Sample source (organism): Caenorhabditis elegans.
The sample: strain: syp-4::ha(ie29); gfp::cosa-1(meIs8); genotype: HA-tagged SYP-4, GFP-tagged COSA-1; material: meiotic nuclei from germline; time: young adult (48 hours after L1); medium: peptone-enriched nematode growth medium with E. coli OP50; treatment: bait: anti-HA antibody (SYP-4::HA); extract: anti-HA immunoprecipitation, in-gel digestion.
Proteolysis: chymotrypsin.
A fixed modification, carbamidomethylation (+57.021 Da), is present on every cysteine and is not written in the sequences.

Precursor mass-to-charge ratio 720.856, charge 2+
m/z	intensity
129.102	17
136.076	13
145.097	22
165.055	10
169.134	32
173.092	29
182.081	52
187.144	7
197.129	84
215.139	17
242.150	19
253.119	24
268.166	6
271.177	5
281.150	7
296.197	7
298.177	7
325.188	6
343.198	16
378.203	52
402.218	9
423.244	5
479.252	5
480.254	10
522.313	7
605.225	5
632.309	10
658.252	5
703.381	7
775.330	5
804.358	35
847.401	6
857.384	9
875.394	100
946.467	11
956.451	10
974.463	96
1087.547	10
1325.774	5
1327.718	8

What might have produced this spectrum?
KAAMTEGDAVITAY
Estimated confidence: 0.99
Close rivals: -

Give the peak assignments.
{"136.08": "imm. Y", "145.10": "int. TA-CO", "173.09": "int. TA", "182.08": "y(1)", "187.14": "int. IT-CO", "197.13": "int. IT-H2O", "215.14": "int. IT", "253.12": "y(2)", "271.18": "b(3)", "402.22": "b(4)", "632.31": "b(6)", "804.36": "b(8)", "847.40": "a(9)", "857.38": "b(9)-H2O", "875.39": "b(9)", "946.47": "a(10)", "956.45": "b(10)-H2O", "974.46": "b(10)", "1087.55": "b(11)"}

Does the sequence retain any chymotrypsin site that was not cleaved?
The peptide contains none.

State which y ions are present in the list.
y1 and y2.